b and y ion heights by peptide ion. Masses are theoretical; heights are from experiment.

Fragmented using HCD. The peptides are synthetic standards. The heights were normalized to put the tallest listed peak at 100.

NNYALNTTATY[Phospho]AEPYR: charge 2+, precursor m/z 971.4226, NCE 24
229.09:37 b2+
392.16:78 b3+
435.24:75 y3+
463.19:84 b4+
564.28:10 y4+
576.28:43 b5+
635.31:31 y5+
857.38:30 y14++
878.34:29 y6+
979.39:55 y7+
1050.43:69 y8+
1151.48:71 y9+
1252.52:70 y10+
1366.57:100 y11+
1479.65:68 y12+
1550.69:50 y13+

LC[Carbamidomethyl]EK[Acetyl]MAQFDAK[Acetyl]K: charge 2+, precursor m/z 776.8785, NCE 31
147.11:18 y1+
274.12:57 b2+
317.22:47 y2+
388.26:34 y3+
403.16:16 b3+
503.28:35 y4+
573.27:25 b4+
650.35:54 y5+
720.34:5 y11++
775.35:5 b6+
778.41:35 y6+
849.45:100 y7+
980.49:100 y8+
1150.59:49 y9+
1279.64:56 y10+

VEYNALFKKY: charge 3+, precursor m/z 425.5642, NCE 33
182.08:29 y1+
229.12:39 b2+
310.18:100 y2+
349.72:5 y5++
385.23:9 y6++
392.18:2 b3+
438.27:48 y3+
442.26:15 y7++
506.22:4 b4+
523.79:20 y8++
577.26:7 b5+
585.34:56 y4+
698.42:32 y5+
769.46:31 y6+
883.50:38 y7+

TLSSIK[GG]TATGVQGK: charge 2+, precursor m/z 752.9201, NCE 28
147.11:14 y1+
204.13:34 y2+
215.14:40 b2+
302.17:12 b3+
332.19:24 y3+
389.20:9 b4+
431.26:7 y4+
488.28:29 y5+
502.29:24 b5+
558.82:21 y10++
589.33:31 y6+
602.34:25 y11++
645.85:86 y12++
660.37:33 y7+
702.40:13 y13++
744.43:44 b6+
761.42:95 y8+
845.47:6 b7+
916.51:4 b8+
1003.55:100 y9+
1017.56:8 b9+
1116.64:18 y10+
1173.65:9 b11+
1203.67:26 y11+
1290.70:39 y12+
1301.71:6 b12+

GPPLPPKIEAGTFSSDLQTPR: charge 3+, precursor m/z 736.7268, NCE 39
155.08:100 b2+
175.12:49 y1+
252.13:65 b3+
272.17:34 y2+
365.22:17 b4+
373.22:15 y3+
462.27:4 b5+
501.28:18 y4+
614.36:70 y5+
729.39:17 y6+
816.42:28 y7+
825.43:3 y15++
873.95:9 y16++
903.45:52 y8+
922.48:32 y17++
1050.52:19 y9+
1151.57:5 y10+
1158.65:4 b12+
1208.59:16 y11+
1279.63:17 y12+
1408.67:16 y13+
1521.75:11 y14+
1649.85:3 y15+
1746.90:5 y16+

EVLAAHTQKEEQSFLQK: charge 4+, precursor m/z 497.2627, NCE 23
147.11:2 y1+
229.12:2 b2+
388.26:3 y3+
440.23:21 y7++
501.59:9 y12+++
525.27:25 y13+++
535.32:2 y4+
548.95:100 y14+++
568.80:1 y9++
586.64:75 y15+++
619.67:2 y16+++
622.36:3 y5+
683.35:4 y11++
751.88:2 y12++
787.40:1 y13++